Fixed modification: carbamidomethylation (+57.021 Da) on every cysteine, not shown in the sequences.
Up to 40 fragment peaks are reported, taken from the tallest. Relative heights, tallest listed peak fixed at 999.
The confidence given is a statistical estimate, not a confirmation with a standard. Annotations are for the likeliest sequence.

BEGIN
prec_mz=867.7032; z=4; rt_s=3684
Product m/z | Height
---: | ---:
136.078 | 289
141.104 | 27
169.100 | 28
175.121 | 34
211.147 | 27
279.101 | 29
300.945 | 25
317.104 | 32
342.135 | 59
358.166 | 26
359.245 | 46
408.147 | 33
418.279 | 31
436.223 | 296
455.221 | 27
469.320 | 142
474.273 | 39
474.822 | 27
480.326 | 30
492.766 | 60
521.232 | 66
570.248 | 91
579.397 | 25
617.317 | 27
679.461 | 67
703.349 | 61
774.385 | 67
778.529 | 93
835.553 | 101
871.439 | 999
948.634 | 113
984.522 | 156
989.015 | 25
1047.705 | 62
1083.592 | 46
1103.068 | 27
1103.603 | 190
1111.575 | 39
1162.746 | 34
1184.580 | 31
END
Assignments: 175.121 -> y1+ +R; 359.245 -> y3+ +AI; 474.273 -> y4+ +D; 703.349 -> y6+ +ND; 774.385 -> y7+ +A; 871.439 -> y8+ +P; 436.223 -> y8++; 984.522 -> y9+ +I; 492.766 -> y9++; 1083.592 -> y10+ +V; 469.320 -> b4+; 679.461 -> b6+ +PI; 778.529 -> b7+ +V; 835.553 -> b8+ +G; 418.279 -> b8++; 948.634 -> b9+ +I; 474.822 -> b9++; 1047.705 -> b10+ +V; 1162.746 -> b11+ +D; 1111.575 -> b20++; 1184.580 -> b21-NH3++; 141.104 -> int(PA-CO); 169.100 -> int(PA); 211.147 -> int(IP); 279.101 -> int(DY); 342.135 -> int(PDE); 358.166 -> int(DEI); 455.221 -> int(PDEI); 480.326 -> int(PIVGI); 521.232 -> int(EIDY); 570.248 -> int(PDEID); 579.397 -> int(PIVGIV); 136.078 -> imm Y
Interpretation: KLNIPIVGIVDTNCDPDEIDYVIPANDDAIR (confident, 99%)
PTMs: only the fixed ones; Molecular formula: C151H243N39O52S; Monoisotopic mass: 3466.7290 Da; Intensity explained: 90%; Bonds covered: 16 of 30; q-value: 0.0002; Source protein: Small ribosomal subunit protein uS2 (rpsB, A0A1D2K665); Organism: Brochothrix thermosphacta

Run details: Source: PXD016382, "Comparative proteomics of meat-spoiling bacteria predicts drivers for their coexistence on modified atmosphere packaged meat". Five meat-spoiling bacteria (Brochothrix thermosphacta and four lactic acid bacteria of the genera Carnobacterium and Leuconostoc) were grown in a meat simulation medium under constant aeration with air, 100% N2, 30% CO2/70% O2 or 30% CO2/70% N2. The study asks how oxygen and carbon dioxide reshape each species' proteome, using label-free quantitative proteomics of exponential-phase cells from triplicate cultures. Experimental condition: material: bacterial cells; medium: meat simulation medium; time: exponential growth phase. The digest was prepared with trypsin. The instrument in this experiment was Q Exactive HF-X; ions were fragmented by HCD.